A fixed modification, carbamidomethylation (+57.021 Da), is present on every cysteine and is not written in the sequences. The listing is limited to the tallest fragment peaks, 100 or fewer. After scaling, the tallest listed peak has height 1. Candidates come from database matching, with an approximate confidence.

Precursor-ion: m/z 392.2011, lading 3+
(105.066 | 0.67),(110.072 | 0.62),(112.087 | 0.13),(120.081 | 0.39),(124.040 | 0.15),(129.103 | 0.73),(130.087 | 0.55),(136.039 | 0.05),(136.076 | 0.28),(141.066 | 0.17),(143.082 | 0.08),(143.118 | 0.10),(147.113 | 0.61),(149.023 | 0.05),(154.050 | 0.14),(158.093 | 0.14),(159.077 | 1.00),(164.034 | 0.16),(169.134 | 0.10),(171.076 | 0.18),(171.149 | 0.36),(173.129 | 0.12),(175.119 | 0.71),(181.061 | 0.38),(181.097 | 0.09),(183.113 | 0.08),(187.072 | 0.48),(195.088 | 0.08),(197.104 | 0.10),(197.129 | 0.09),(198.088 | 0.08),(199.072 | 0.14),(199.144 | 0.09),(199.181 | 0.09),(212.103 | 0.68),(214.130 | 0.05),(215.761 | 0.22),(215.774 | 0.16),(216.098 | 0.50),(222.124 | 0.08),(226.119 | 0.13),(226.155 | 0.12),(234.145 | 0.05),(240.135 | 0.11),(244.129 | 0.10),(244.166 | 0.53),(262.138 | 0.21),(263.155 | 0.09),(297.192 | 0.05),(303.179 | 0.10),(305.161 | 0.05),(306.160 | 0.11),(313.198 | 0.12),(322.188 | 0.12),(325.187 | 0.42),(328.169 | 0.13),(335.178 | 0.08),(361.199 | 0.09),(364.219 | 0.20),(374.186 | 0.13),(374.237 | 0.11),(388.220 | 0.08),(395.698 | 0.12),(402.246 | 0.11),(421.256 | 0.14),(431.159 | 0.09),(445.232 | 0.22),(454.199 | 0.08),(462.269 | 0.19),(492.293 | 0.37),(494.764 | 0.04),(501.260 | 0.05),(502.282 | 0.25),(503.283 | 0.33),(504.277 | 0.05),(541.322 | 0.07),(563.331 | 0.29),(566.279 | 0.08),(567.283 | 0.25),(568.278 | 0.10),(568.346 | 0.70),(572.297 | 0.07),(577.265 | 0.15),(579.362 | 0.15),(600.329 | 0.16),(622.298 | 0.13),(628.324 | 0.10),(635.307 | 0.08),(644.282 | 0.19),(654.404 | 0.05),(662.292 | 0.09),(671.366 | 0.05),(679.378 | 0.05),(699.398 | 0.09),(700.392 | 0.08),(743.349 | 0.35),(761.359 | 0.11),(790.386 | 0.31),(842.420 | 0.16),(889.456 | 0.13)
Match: DAVVGRPSMDK
P(correct): 99%
Modified residues: none
Formula: C48H83N15O17S
Error: +0.2 ppm
Share of listed intensity explained: 24%
Bond coverage: 6 of 10
From protein: Atlastin-3 (ATL3, Q6DD88)
Position in protein: 528-538
Organism: Homo sapiens
Measured neutral mass: 1173.581 Da
Residues whose order the peaks leave open: D1-A2, G5-R6, P7-M9
Interpreted peaks:
m/z 112.09: immonium R-NH3
m/z 129.10: y1-H2O
m/z 130.09: y1-NH3
m/z 147.11: y1
m/z 159.08: a2
m/z 187.07: b2
m/z 244.13: y2-H2O
m/z 262.14: y2
m/z 395.70: y7++
m/z 445.23: y8++
m/z 494.76: y9++
m/z 577.27: y5
m/z 790.39: y7
m/z 889.46: y8
Probably mixed in: SM[Oxidation]QNHAAVFR (3+, m/z 392.86): y1 175.12, y2 322.19, y3 421.26, y4 492.29, y5 563.33, y6 700.39

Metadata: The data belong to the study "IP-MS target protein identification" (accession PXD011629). Proteolysis was carried out with trypsin. Fragmentation = HCD.